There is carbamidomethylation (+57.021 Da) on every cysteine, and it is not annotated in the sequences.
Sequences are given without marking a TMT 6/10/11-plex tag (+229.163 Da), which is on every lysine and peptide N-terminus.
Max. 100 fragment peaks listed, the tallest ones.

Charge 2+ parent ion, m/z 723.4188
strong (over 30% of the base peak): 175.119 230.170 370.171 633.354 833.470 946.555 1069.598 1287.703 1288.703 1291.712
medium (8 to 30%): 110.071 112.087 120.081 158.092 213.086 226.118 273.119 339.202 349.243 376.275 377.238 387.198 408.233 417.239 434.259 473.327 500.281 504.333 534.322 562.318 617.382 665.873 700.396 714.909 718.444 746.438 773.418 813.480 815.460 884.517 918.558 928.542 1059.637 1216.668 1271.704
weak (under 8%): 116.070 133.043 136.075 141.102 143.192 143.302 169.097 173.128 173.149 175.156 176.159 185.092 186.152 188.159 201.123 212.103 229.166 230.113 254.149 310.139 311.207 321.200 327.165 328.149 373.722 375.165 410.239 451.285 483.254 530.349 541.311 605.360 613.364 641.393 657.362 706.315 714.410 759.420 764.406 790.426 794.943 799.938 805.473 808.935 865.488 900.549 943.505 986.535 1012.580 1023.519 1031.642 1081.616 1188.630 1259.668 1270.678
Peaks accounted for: [(175.119, "y1"), (387.198, "y3"), (500.281, "y4"), (613.364, "y5"), (700.396, "y6"), (813.480, "y7"), (884.517, "y8"), (1012.580, "y9"), (1069.598, "y10"), (377.238, "b1"), (434.259, "b2"), (562.318, "b3"), (633.354, "b4"), (746.438, "b5"), (833.470, "b6"), (946.555, "b7"), (1059.637, "b8"), (158.092, "y1-NH3"), (273.119, "y2-NH3"), (370.171, "y3-NH3"), (483.254, "y4-NH3"), (815.460, "b6-H2O"), (928.542, "b7-H2O"), (349.243, "a1"), (534.322, "a3"), (605.360, "a4"), (718.444, "a5"), (805.473, "a6"), (918.558, "a7"), (1031.642, "a8"), (714.410, "prec-H2O++"), (714.909, "prec-NH3++"), (173.128, "internal IS-CO"), (185.092, "internal PD-CO"), (201.123, "internal IS"), (213.086, "internal PD"), (112.087, "immonium R-NH3"), (120.081, "immonium F"), (230.170, "tag ion")]
Putative peptide: FGQAISLLPDR - almost certain, 99%
Calculated monoisotopic mass: 1444.8241 Da
Precursor mass error: -0.7 ppm
Intensity explained: 61%
Cleavages seen: 9 of 10
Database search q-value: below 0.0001
From protein: Tetratricopeptide repeat protein 36 (Ttc36, Q8VBW8)
Order not fixed by the main ion series: P9-D10

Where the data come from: Sample origin: Mus musculus. Sample details: strain: C57BL/6N; sex: male and female mixed in TMT set. Proteolysis: trypsin. Instrument and fragmentation method: Orbitrap Exploris 240, HCD.